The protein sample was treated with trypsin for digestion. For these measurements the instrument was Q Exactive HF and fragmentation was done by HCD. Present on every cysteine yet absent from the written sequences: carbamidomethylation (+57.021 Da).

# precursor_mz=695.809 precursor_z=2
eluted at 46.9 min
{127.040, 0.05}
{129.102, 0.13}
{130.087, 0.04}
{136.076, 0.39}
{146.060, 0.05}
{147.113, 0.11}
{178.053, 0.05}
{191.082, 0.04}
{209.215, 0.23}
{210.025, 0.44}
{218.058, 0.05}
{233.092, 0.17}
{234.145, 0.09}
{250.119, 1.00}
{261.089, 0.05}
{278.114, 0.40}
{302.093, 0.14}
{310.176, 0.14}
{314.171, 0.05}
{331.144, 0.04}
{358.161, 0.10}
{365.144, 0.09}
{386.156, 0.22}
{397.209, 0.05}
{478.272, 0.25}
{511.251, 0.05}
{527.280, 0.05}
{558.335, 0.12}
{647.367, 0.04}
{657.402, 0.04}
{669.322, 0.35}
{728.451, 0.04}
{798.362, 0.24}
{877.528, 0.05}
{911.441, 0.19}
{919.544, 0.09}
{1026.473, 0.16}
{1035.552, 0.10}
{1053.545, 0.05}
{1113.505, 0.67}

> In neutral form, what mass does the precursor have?
First m/z − 1.00728, then × 2: 1389.603 Da.

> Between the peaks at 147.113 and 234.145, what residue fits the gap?
It works out to 87.032, which fits serine (S) (residue mass 87.032).

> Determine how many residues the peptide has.
Length: 12 residues.

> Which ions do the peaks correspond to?
y(1)-H2O = 129.102, y(1)-NH3 = 130.087, immonium Y = 136.076, y(1) = 147.113, y(2) = 234.145, a(2) = 250.119, b(2)-NH3 = 261.089, b(2) = 278.114, internal DLE = 358.161, b(3) = 365.144, y(3) = 397.209, y(4) = 511.251, y(6) = 669.322, y(7) = 798.362, y(8) = 911.441, y(9) = 1026.473, y(10) = 1113.505

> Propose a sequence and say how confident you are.
NYSDLEGTNYSK (confidence 99%)

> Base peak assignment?
At m/z 250.119 the ion is a(2), which denotes the first 2 residues (NY), charge 1+, minus CO.

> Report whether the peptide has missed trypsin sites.
None.

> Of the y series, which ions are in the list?
y1, y2, y3, y4, y6, y7, y8, y9 and y10.

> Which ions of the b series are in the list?
b2 and b3.